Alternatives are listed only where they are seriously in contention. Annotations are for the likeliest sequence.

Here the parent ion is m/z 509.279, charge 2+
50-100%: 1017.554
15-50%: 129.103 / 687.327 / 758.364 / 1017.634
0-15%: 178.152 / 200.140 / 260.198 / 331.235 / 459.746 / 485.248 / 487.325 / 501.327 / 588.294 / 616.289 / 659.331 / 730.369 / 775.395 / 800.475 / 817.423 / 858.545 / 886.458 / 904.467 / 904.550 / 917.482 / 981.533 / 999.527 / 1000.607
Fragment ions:
y2 +KL	260.20
y3 +A	331.24
b4	485.25
b5 +M	616.29
b6 +A	687.33
b7 +A	758.36
b8 +K	886.46
a5	588.29
a6	659.33
a7	730.37
prec	1017.55
Top candidate: REAQMAAKL
Match confidence: 99%
Alternative assignments: nothing close
Elemental formula: C42H76N14O13S | Explained intensity: 65% | Bonds covered: 5 of 8 | Neutral mass: 1016.543 Da | Order not fixed by the main ion series: R1-Q4

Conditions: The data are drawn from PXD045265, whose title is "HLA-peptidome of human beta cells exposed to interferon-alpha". The sample material stems from Homo sapiens. Sample conditions: strain: ECN90 beta-cell line; material: pancreatic beta cells; treatment: interferon-alpha; fraction: even HPLC fractions pool. The workflow contained no protease digestion step. The mass spectrometer was Q Exactive HF.